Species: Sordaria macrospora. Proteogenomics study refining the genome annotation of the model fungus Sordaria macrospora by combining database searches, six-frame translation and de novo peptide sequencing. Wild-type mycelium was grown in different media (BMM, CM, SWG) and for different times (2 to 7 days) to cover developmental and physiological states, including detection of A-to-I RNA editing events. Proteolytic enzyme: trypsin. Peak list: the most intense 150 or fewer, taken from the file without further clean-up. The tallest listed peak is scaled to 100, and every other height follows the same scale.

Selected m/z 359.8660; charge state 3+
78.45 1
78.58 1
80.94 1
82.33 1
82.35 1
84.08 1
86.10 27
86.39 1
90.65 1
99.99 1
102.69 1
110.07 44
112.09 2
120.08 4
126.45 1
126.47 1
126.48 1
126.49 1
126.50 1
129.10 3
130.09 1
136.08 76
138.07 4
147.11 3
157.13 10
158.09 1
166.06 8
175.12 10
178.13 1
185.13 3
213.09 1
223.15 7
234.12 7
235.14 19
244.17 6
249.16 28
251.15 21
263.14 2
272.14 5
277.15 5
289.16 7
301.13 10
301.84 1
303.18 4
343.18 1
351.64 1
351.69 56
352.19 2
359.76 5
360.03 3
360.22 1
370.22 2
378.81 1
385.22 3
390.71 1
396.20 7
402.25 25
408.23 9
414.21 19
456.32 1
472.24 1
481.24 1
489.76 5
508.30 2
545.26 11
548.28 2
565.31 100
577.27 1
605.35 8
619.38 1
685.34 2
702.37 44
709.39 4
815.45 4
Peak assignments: 86.10 L/I immonium | 110.07 H immonium | 112.09 R-NH3 immonium | 136.08 Y immonium | 158.09 y1-NH3 | 175.12 y1 | 223.15 internal LH-CO | 235.14 a2 | 249.16 internal YL-CO | 251.15 internal LH | 263.14 b2 | 272.14 y2-NH3 | 277.15 internal YL | 289.16 y2 | 301.13 internal HY | 343.18 y5-NH3++ | 351.69 y5++ | 352.19 y5++ isotope | 385.22 y3-NH3 | 402.25 y3 | 408.23 y6++ | 414.21 internal YLH | 489.76 y7++ | 548.28 y4-NH3 | 565.31 y4 | 577.27 internal YLHY | 685.34 y5-NH3 | 702.37 y5 | 815.45 y6
Possible peptides: {"VYLHYLNR": "high"}
Mods: none
Monoisotopic mass: 1076.5767 Da
Matched intensity: 82%
Source protein: Clathrin/coatomer adaptor adaptin-like N-terminal domain-containing protein (SMACR_04690, A0A8S8ZTF2)
Protein's organism: Sordaria macrospora
Order taken from the database: none